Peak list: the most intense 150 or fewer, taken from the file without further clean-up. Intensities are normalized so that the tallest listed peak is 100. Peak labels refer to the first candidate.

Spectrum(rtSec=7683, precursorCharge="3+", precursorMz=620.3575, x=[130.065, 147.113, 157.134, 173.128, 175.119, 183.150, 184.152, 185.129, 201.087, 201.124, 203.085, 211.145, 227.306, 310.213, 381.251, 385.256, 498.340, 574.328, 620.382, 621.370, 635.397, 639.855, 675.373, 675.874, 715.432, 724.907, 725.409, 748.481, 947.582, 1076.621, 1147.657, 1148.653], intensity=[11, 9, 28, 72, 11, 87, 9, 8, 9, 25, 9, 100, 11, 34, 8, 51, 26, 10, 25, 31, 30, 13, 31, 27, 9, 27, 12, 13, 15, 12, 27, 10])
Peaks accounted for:
  175.12 y1 +R
  385.26 y3 +PI
  498.34 y4 +L
  635.40 y5 +H
  748.48 y6 +L
  947.58 y8 +AQ
  1076.62 y9 +E
  1147.66 y10 +A
  574.33 y10 2+
  639.86 y11 2+ +M
  675.37 y12 2+ +A
  724.91 y13 2+ +V
  201.12 b2 +SL
  173.13 a2
  183.15 internal LP-CO
  201.09 internal AE
  203.09 internal AM
  211.15 internal LP
  310.21 internal PLV
  381.25 internal PLVA
  184.15 internal LP-CO M+1
  675.87 y12 2+ M+1
  725.41 y13 2+ M+1
  1148.65 y10 M+1
Top hit: SLPLVAMAEAQLHLPIR
Estimated confidence: near certain, 99%
Formula: C84H143N23O22S | Precursor mass error: +0.4 ppm | Explained intensity: 83% | Bonds covered: 12 of 16 | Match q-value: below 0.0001 | Protein match: fumarylacetoacetase (Pden_3548, A1B7X4) | Organism: Paracoccus denitrificans | Precursor neutral mass: 1858.051 Da

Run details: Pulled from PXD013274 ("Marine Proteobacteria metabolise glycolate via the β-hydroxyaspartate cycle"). Sampled organism(s): Paracoccus denitrificans PD1222. Experimental condition: strain: PD1222; material: cells; time: mid-exponential phase; extract: SDS lysate, tryptic peptides (SP3). enzyme=trypsin. Measurements were performed with Q Exactive as the instrument.